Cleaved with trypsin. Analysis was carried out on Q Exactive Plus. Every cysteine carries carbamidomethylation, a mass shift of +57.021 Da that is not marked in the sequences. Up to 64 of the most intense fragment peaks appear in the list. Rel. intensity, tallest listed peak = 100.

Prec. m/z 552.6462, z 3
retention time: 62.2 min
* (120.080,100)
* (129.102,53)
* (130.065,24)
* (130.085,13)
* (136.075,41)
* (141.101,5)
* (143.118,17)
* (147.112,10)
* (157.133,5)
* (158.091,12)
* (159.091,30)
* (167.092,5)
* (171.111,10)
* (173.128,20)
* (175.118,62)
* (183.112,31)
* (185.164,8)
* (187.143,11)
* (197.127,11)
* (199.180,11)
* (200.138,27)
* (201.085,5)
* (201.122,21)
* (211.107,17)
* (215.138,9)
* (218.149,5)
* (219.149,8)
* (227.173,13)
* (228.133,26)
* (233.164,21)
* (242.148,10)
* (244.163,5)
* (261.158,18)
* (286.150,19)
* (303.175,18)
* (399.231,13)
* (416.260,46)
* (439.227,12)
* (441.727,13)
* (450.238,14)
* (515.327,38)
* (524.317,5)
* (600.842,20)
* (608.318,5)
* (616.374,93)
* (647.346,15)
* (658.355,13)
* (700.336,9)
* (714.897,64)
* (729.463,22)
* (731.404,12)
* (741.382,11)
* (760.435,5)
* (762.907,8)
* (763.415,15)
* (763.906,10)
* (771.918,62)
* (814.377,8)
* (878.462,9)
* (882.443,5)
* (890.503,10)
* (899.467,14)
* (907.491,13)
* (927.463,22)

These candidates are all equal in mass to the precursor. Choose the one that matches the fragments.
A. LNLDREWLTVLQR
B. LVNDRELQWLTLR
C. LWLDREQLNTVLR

Result: A, LNLDREWLTVLQR.

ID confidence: very high
Peak annotations: 158.091 = y1-NH3; 159.091 = immonium W; 173.128 = TV-CO internal; 175.118 = y1; 183.112 = TV-H2O internal; 187.143 = LT-CO internal; 197.127 = LT-H2O internal; 200.138 = a2; 201.122 = TV internal; 211.107 = b2-NH3; 215.138 = LT internal; 228.133 = b2; 242.148 = LQ internal; 286.150 = y2-NH3; 303.175 = y2; 399.231 = y3-NH3; 416.260 = y3; 515.327 = y4; 600.842 = y9²⁺; 616.374 = y5; 658.355 = y10²⁺; 714.897 = y11²⁺; 729.463 = y6; 741.382 = b6; 762.907 = y12-H2O²⁺; 771.918 = y12²⁺; 899.467 = a7; 927.463 = b7